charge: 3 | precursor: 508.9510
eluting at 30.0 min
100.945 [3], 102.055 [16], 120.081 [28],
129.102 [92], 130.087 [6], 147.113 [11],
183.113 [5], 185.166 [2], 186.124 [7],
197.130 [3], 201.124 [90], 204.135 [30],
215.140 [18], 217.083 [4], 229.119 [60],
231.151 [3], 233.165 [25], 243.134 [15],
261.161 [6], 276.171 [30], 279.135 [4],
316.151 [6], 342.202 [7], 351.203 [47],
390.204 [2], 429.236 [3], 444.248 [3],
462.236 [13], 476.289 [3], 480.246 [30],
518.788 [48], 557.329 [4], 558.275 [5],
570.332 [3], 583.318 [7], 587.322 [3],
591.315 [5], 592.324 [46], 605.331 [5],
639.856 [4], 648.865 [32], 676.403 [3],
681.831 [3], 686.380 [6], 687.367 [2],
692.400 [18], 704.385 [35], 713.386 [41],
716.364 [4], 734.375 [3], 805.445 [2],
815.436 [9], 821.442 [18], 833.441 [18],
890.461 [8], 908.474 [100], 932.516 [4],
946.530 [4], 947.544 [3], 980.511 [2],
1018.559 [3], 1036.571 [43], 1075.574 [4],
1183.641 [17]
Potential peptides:
1) VEIFKSEVIEFGK (0.50)
2) VEIFKSEVLEFGK (0.50)
The sequence fits with Ile and with Leu.
Ions assigned under the best match: immonium E = 102.055; immonium F = 120.081; y(1)-18 = 129.102; y(1)-17 = 130.087; y(1) = 147.113; y(2)-18 = 186.124; a(2) = 201.124; y(2) = 204.135; int(EI-28) = 215.140; int(SE) = 217.083; b(2) = 229.119; int(IF-28) = 233.165; int(EI) = 243.134; int(IF) = 261.161; int(FK) = 276.171; int(SEV) = 316.151; b(3) = 342.202; y(3) = 351.203; int(EIF) = 390.204; int(SEVI) = 429.236; int(KSEV) = 444.248; y(4)-18 = 462.236; int(IFKS) = 476.289; y(4) = 480.246; y(9)(2+) = 518.788; y(10)-18(2+) = 583.318; y(10)(2+) = 592.324; y(11)-18(2+) = 639.856; y(11)(2+) = 648.865; b(6)-17 = 687.367; y(6) = 692.400; y(12)(2+) = 713.386; a(7) = 805.445; b(7)-18 = 815.436; y(7) = 821.442; b(7) = 833.441; y(8)-18 = 890.461; y(8) = 908.474; b(8) = 932.516; y(9)-18 = 1018.559; y(9) = 1036.571; y(10) = 1183.641

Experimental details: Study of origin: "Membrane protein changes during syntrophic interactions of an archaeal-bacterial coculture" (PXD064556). The study covers Nitratidesulfovibrio vulgaris str. Hildenborough and Methanococcus maripaludis S2. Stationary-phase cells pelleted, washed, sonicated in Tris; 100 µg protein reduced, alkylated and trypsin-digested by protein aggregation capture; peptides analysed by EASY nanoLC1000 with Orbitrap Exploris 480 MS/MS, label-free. Recorded for this sample: treatment: monoculture; material: whole cells; medium: CCMA medium, anaerobic, 37 °C; time: stationary phase. Digestion protease: trypsin. Run on Orbitrap Exploris 480, fragmented with HCD.